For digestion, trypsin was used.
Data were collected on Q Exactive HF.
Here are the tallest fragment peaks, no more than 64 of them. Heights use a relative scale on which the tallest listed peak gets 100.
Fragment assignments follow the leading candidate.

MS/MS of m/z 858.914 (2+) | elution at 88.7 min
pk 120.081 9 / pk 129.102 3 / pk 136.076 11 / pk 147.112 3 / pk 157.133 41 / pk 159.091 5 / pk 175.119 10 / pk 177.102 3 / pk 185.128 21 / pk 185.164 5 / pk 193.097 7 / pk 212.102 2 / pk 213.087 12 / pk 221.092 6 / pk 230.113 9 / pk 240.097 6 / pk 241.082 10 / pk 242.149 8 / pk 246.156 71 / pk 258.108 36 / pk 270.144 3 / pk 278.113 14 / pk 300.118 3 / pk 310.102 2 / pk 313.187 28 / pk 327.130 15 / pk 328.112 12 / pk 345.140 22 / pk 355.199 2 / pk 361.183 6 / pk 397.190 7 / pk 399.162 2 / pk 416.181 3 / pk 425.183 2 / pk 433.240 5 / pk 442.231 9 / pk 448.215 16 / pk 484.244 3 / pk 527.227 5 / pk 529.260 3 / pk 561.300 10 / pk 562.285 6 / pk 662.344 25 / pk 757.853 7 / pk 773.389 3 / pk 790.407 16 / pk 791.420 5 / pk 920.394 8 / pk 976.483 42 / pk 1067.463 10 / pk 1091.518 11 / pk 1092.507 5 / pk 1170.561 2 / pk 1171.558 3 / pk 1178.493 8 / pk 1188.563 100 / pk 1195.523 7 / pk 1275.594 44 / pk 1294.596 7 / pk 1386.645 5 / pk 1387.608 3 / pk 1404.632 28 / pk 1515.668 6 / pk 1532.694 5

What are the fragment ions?
175.119 is y1, 246.156 is y2, 361.183 is y3, 448.215 is y4, 561.300 is y5, 662.344 is y6, 790.407 is y7, 976.483 is y8, 1091.518 is y9, 1188.563 is y10, 1275.594 is y11, 1404.632 is y12, 1532.694 is y13, 185.128 is b2, 313.187 is b3, 442.231 is b4, 529.260 is b5, 1170.561 is y10-H2O, 1387.608 is y12-NH3, 1515.668 is y13-NH3, 757.853 is y13-H2O++, 157.133 is a2, 212.102 is internal QT-H2O, 213.087 is internal PD, 230.113 is internal QT, 240.097 is internal QE-H2O, 242.149 is internal IQ, 258.108 is internal QE, 300.118 is internal SPD, 327.130 is internal QES-H2O, 345.140 is internal QES, 527.227 is internal PDWQ, 159.091 is imm(W), 1171.558 is y10-H2O iso1

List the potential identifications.
AIQESPDWQTLSDAR
How sure: 99%

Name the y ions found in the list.
y1, y2, y3, y4, y5, y6, y7, y8, y9, y10, y11, y12 and y13.

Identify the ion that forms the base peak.
m/z 1188.563 is identified as y10, representing the last 10 residues (PDWQTLSDAR), charge 1+.

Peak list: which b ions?
b2, b3, b4 and b5.